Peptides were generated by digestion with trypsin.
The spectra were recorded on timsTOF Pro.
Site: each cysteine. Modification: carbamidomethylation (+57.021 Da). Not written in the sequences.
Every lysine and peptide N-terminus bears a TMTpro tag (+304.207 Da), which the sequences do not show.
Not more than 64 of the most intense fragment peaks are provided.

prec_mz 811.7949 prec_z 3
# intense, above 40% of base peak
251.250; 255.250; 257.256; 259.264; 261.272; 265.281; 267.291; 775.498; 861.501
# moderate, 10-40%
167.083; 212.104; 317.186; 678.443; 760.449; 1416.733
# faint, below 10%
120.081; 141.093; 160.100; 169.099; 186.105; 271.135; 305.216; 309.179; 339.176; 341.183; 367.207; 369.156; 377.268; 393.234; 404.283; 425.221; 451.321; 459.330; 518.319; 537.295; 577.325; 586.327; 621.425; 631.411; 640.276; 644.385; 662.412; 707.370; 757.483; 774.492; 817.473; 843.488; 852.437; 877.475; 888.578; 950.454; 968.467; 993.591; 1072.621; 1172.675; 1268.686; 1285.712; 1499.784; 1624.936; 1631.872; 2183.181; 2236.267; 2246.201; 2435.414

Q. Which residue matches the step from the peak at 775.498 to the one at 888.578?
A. gap=113.080; residue=leucine or isoleucine (L/I); residue mass=113.084

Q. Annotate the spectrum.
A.
- y3, 621.425
- y4, 678.443
- y5, 775.498
- y6, 888.578
- b1, 404.283
- b2, 518.319
- b3, 631.411
- b4, 760.449
- b5, 861.501
- b9, 1285.712
- b10, 1416.733
- b5-H2O, 843.488
- b9-NH3, 1268.686
- internal-PGG, 212.104
- cleaved tag, 305.216

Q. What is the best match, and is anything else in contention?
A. VNIETPNVNMEIPGGKL
Estimated confidence: secure, 99%
Other possibilities: none in contention